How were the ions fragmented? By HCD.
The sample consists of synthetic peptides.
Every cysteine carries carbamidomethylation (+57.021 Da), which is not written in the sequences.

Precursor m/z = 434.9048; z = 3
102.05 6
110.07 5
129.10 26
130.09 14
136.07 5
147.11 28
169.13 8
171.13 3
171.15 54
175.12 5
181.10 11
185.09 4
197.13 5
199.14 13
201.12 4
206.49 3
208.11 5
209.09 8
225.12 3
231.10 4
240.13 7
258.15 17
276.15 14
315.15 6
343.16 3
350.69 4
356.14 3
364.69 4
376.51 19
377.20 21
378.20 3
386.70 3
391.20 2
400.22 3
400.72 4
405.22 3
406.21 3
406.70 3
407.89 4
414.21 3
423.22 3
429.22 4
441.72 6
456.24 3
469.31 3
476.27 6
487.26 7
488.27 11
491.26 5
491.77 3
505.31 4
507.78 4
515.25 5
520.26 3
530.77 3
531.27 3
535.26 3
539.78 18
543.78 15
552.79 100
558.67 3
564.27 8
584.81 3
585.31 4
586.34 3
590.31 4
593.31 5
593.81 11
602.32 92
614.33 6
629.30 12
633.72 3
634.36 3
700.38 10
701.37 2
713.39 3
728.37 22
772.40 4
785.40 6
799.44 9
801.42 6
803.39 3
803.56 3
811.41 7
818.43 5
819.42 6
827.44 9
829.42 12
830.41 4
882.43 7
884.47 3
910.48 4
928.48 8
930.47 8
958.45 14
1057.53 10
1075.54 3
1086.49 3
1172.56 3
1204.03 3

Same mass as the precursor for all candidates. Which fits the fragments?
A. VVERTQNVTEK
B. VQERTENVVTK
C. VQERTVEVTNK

Option A: VVERTQNVTEK.

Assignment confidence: confident, 99%
Explained peaks:
imm(E) 102.05
y1-H2O 129.10
y1-NH3 130.09
y1 147.11
a2 171.15
b2 199.14
int(VT) 201.12
int(TE) 231.10
y2-H2O 258.15
y2 276.15
y6-H2O++ 350.69
y3 377.20
b7-H2O++ 405.22
precursor-NH3+++ 429.22
y4 476.27
y8++ 488.27
y9-H2O++ 543.78
y9++ 552.79
y5 590.31
y10-H2O++ 593.31
y10-NH3++ 593.81
y10++ 602.32
b6 713.39
a7 799.44
y7-H2O 801.42
y7 819.42
b7 827.44